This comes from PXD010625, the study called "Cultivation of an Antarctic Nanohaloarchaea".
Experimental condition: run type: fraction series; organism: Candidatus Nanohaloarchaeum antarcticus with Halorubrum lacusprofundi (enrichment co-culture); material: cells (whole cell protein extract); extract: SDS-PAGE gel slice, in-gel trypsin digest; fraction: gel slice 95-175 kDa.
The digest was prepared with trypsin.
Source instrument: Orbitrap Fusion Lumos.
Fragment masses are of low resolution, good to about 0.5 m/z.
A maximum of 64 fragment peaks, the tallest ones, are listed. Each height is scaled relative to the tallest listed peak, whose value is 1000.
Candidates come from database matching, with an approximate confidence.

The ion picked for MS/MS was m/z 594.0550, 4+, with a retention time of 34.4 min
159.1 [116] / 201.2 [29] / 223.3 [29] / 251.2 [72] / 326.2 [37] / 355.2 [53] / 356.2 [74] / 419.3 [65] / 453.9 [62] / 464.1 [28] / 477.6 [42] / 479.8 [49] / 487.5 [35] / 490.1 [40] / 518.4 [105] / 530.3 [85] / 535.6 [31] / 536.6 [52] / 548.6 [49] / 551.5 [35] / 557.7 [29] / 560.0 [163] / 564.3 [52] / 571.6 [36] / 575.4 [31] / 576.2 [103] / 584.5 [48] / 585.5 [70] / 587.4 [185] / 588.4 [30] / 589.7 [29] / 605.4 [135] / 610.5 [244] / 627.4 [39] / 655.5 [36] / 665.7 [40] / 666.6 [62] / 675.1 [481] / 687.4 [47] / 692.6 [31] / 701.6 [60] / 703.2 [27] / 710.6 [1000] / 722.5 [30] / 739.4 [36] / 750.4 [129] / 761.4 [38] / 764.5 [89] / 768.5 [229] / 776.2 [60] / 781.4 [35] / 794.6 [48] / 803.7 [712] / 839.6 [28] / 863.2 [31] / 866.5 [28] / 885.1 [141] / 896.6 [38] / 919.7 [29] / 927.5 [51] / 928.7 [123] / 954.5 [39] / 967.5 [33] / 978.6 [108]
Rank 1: HLPAVSYWAETPDRYVELAR 0.99
Formula: C109H161N29O31 | Theoretical neutral mass: 2372.1913 Da | Error: -0.2 ppm | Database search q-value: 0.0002 | Precursor neutral mass: 2372.191 Da | Order not shown by the fragments: H1-L2, P3-A4, P12-R14, V16-R20
Matched peaks:
159.1: imm W
251.2: b2+
419.3: b4+
518.4: b5+
530.3: y13-H2O+++ or y13-NH3+++
560.0: y9++
587.4: y5+
588.4: y5+ M+1
605.4: b6+
610.5: y10++
675.1: y11++
710.6: y12++
750.4: y6+
768.5: b7+
803.7: y13++
885.1: y14++ or b15-H2O++
928.7: y15++
954.5: b8+